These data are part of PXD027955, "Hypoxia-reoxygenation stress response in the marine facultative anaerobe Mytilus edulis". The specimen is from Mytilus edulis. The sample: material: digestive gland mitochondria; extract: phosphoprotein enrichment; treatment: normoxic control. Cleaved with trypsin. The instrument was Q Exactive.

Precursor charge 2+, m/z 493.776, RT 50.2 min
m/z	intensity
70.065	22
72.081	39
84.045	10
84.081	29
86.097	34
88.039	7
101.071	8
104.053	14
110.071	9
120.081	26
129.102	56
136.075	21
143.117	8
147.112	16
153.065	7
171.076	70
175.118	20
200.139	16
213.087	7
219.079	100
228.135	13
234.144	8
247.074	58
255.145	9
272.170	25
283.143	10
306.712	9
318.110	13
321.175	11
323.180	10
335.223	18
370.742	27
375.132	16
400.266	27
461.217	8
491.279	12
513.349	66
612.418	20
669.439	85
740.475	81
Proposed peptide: DMAGVLKPR, 0.99
PTMs: none | Theoretical neutral mass: 985.5379 Da | Matched intensity: 70% | Cleavages seen: 7 of 8 | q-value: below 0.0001 | From protein: pyruvate carboxylase (MEDL_25754, A0A8S3RTJ0) | Taxon: Mytilus edulis | Neutral mass: 985.537 Da | Residues whose order the peaks leave open: D1-M2
Fragment matches:
70.065	22	immonium P
72.081	39	immonium V
84.045	10	n/a
84.081	29	immonium K-NH3
86.097	34	immonium L/I
88.039	7	a1
101.071	8	n/a
104.053	14	immonium M
110.071	9	n/a
120.081	26	n/a
129.102	56	n/a
136.075	21	n/a
143.117	8	n/a
147.112	16	n/a
153.065	7	n/a
171.076	70	n/a
175.118	20	y1
200.139	16	n/a
213.087	7	n/a
219.079	100	a2
228.135	13	internal-AGV
234.144	8	n/a
247.074	58	b2
255.145	9	y2-NH3
272.170	25	y2
283.143	10	n/a
306.712	9	y5²⁺
318.110	13	b3
321.175	11	n/a
323.180	10	n/a
335.223	18	y6²⁺
370.742	27	y7²⁺
375.132	16	b4
400.266	27	y3
461.217	8	n/a
491.279	12	n/a
513.349	66	y4
612.418	20	y5
669.439	85	y6
740.475	81	y7